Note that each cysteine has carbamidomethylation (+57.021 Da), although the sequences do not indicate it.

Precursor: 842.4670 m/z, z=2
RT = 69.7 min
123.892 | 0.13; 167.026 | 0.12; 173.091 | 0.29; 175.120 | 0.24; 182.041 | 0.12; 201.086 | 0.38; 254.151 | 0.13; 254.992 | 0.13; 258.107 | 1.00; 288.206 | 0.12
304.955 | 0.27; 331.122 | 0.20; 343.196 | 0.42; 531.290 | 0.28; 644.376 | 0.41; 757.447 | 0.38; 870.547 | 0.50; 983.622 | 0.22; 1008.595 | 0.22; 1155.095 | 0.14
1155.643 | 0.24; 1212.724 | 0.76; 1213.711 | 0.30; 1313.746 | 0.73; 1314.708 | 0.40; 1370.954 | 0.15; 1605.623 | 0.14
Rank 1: AEGLTGGDILLLENIR
Confidence in the match: confident, 99%
Next best: none found
Mods: none | Elemental formula: C73H126N20O25 | Mass error: -0.5 ppm | Share of listed intensity explained: 54% | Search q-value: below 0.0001 | Species: Mycobacterium tuberculosis | Residues the ladder does not order: A1-E2, T5-D8, E13-N14
Interpreted peaks: 173.09 a_2+; 175.12 y_1+; 201.09 b_2+; 258.11 b_3+; 288.21 y_2+; 531.29 y_4+; 644.38 y_5+; 757.45 y_6+; 870.55 y_7+; 983.62 y_8+; 1313.75 y_12+

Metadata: Sample: Mycobacterium tuberculosis. Sample conditions: material: cells; medium: Middlebrook 7H9 with OADC; extract: whole-cell lysate, in-gel trypsin digest. The enzyme used for digestion was trypsin. Acquisition was done on Q Exactive.